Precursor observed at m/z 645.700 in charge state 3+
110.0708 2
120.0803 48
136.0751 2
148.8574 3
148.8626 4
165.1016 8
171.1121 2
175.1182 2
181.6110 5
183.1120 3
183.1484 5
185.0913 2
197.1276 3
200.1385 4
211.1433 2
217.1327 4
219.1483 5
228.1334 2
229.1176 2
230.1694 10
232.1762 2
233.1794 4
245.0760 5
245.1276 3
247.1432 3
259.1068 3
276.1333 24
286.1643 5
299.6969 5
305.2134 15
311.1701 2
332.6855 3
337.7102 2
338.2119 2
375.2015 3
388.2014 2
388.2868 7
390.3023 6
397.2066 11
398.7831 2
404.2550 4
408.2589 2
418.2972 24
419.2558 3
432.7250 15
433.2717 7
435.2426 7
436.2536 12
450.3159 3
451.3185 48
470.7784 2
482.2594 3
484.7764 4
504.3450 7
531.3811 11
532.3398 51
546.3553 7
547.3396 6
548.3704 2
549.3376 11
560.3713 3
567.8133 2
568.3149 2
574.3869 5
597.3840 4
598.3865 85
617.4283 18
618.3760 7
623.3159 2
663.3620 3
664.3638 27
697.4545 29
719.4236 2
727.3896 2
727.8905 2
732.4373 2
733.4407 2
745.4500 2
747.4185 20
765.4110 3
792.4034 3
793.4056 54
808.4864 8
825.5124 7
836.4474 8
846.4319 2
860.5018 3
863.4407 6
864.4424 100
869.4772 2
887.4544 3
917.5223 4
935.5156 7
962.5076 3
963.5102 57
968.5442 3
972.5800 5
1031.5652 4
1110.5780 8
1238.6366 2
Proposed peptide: [TMTpro]-MLDEAVFQVFK[TMTpro] (confidence 0.99)
Molecular formula: C78[13C]14H145N15[15N]4O23S; Calculated mass: 1934.0833 Da; Intensity explained: 61%; Cleavages seen: 10 of 10; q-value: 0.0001; From protein: Neuron navigator 1 (NAV1, Q8NEY1); Location: 1457-1467; Protein's organism: Homo sapiens
Explained peaks: 451.3185 -> y1, 598.3865 -> y2, 299.6969 -> y2 2+, 697.4545 -> y3, 825.5124 -> y4, 972.5800 -> y5, 436.2536 -> b1, 549.3376 -> b2, 664.3638 -> b3, 793.4056 -> b4, 864.4424 -> b5, 963.5102 -> b6, 1110.5780 -> b7, 1238.6366 -> b8, 808.4864 -> y4-NH3, 846.4319 -> b5-H2O, 408.2589 -> a1, 765.4110 -> a4, 836.4474 -> a5, 935.5156 -> a6, 171.1121 -> int(AV), 200.1385 -> int(QV-CO), 219.1483 -> int(VF-CO), 228.1334 -> int(QV), 229.1176 -> int(LD), 245.0760 -> int(DE), 247.1432 -> int(VF), 276.1333 -> int(FQ), 375.2015 -> int(VFQ), 120.0803 -> imm. F, 305.2134 -> intact tag

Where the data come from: organism=Homo sapiens. Recorded for this sample: material: Merkel cell carcinoma cells. Protein cleavage by trypsin. Spectra were acquired by HCD fragmentation; the instrument was Orbitrap Eclipse.